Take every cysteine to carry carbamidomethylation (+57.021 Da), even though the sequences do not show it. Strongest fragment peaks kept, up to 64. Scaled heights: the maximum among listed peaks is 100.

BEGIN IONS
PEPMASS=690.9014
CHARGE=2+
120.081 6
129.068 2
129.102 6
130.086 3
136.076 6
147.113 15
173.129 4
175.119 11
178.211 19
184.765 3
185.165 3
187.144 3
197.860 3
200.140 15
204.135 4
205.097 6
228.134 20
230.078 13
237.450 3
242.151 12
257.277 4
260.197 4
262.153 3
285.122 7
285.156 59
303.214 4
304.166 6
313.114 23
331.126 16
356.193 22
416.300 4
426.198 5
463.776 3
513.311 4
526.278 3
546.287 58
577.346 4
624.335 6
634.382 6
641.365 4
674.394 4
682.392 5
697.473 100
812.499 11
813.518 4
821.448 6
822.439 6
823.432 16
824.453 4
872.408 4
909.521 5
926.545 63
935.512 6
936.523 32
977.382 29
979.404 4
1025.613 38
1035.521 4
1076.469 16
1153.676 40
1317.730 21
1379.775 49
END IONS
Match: (+43.01)-ALGAVNDPALLKR (likely)
Peak identities:
m/z 175.12: y1
m/z 303.21: y2
m/z 416.30: y3
m/z 697.47: y6
m/z 812.50: y7
m/z 926.55: y8
m/z 463.78: y8^2
m/z 1025.61: y9
m/z 513.31: y9^2
m/z 1153.68: y11
m/z 577.35: y11^2
m/z 228.13: b2
m/z 285.16: b3
m/z 356.19: b4
m/z 909.52: y8-17
m/z 200.14: a2
m/z 682.39: p-17^2
m/z 129.07: GA internal
m/z 230.08: ND internal
m/z 242.15: LGA internal
m/z 426.20: VNDP internal

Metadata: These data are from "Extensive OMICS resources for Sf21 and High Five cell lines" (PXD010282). The study covers Spodoptera frugiperda and Trichoplusia ni. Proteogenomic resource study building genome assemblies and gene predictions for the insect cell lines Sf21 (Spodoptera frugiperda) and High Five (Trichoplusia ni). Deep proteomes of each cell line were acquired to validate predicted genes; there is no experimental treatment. The sample: strain: High Five; material: cells; extract: tryptic peptides, high pH reversed-phase prefractionated; method: MaxQuant Andromeda peak list, HCD FTMS. Digestion: trypsin. These are deconvoluted peaks, so an ion of higher charge, the precursor included, can appear at its 1+ m/z.